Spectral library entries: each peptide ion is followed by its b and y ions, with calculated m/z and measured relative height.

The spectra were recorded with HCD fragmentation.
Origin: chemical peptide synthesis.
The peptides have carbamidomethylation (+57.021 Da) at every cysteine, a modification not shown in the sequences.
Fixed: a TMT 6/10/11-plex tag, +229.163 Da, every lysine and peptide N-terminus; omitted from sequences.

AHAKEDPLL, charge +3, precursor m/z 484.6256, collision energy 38
- (660.887 | 26) [b8^2]
- (604.345 | 77) [b7^2]
- (555.819 | 999) [b6^2]
- (509.303 | 26) [b3]
- (498.306 | 90) [b5^2]
- (438.266 | 154) [b2]
- (433.784 | 103) [b4^2]
- (342.239 | 38) [y3]
- (301.207 | 77) [b1]
- (255.155 | 64) [b3^2]
- (245.186 | 26) [y2]
- (219.637 | 179) [b2^2]
- (132.102 | 38) [y1]

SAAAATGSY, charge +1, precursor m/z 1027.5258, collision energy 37
- (846.452 | 60) [b8]
- (759.420 | 110) [b7]
- (702.398 | 180) [b6]
- (601.351 | 539) [b5]
- (530.314 | 999) [b4]
- (459.276 | 959) [b3]
- (388.239 | 559) [b2]
- (317.202 | 300) [b1]
- (269.113 | 30) [y2]
- (182.081 | 20) [y1]

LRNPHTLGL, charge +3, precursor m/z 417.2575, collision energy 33
- (710.451 | 34) [b4]
- (613.398 | 34) [b3]
- (559.835 | 539) [b8^2]
- (531.325 | 247) [b7^2]
- (499.355 | 11) [b2]
- (474.782 | 696) [b6^2]
- (424.259 | 999) [b5^2]
- (355.729 | 79) [b4^2]
- (343.254 | 22) [b1]
- (307.203 | 101) [b3^2]
- (250.181 | 22) [b2^2]
- (189.123 | 292) [y2]
- (132.102 | 314) [y1]

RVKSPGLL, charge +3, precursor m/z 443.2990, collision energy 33
- (598.898 | 707) [b7^2]
- (542.356 | 999) [b6^2]
- (486.292 | 49) [y5]
- (465.318 | 268) [b4^2]
- (421.802 | 73) [b3^2]
- (399.260 | 341) [y4]
- (386.271 | 73) [b1]
- (245.186 | 244) [y2]
- (193.639 | 122) [b1^2]
- (132.102 | 853) [y1]

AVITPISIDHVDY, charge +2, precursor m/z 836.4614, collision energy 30
- (1272.647 | 10) [y11]
- (1159.563 | 10) [y10]
- (1139.687 | 490) [b9]
- (1058.515 | 40) [y9]
- (1024.660 | 70) [b8]
- (911.576 | 150) [b7]
- (848.378 | 40) [y7]
- (824.544 | 210) [b6]
- (761.346 | 30) [y6]
- (745.924 | 649) [b12^2]
- (688.411 | 400) [b11^2]
- (648.262 | 100) [y5]
- (638.877 | 999) [b10^2]
- (614.407 | 460) [b4]
- (533.235 | 150) [y4]
- (513.360 | 180) [b3]
- (400.276 | 180) [b2]
- (396.177 | 10) [y3]
- (301.207 | 100) [b1]
- (297.108 | 20) [y2]